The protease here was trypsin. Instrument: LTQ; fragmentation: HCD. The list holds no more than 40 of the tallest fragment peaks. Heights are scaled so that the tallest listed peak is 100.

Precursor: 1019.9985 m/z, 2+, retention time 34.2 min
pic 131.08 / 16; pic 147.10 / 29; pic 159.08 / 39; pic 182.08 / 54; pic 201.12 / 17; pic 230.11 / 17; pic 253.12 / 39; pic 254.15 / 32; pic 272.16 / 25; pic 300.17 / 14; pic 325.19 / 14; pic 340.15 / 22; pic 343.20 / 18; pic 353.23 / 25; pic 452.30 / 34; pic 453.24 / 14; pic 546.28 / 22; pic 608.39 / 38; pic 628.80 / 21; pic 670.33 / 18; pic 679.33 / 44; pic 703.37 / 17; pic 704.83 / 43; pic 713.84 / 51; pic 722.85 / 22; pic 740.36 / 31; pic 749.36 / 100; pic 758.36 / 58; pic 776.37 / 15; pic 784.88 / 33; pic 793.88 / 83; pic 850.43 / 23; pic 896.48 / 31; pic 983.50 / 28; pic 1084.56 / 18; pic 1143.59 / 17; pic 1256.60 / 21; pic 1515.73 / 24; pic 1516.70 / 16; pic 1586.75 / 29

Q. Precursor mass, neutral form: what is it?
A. In daltons, 2037.982, from (m/z − 1.00728) × 2.

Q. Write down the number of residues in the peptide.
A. The peptide is 21 residues long.

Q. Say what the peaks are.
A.
| m/z | ion |
|---|---|
| 182.08 | y(1) |
| 253.12 | y(2) |
| 340.15 | y(3) |
| 453.24 | y(4) |
| 353.23 | b(3) |
| 452.30 | b(4) |
| 608.39 | b(6) |
| 896.48 | b(9) |
| 983.50 | b(10) |
| 1084.56 | b(11) |
| 1256.60 | b(13) |
| 628.80 | b(13)(2+) |
| 679.33 | b(14)(2+) |
| 722.85 | b(15)(2+) |
| 1515.73 | b(16) |
| 758.36 | b(16)(2+) |
| 1586.75 | b(17) |
| 793.88 | b(17)(2+) |
| 850.43 | b(18)(2+) |
| 670.33 | b(14)-18(2+) |
| 713.84 | b(15)-18(2+) |
| 749.36 | b(16)-18(2+) |
| 784.88 | b(17)-18(2+) |
| 131.08 | int(AS-28) |
| 159.08 | int(AS) |
| 201.12 | int(LS) |
| 230.11 | int(SAA) |
| 254.15 | int(ALS-18) |
| 272.16 | int(ALS) |
| 343.20 | int(SAAL) |

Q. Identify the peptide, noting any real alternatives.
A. RPVVGVGC(+57.02)ASTGDTSAALSAY
Posterior probability: 99%

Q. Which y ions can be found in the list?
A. y1, y2, y3 and y4.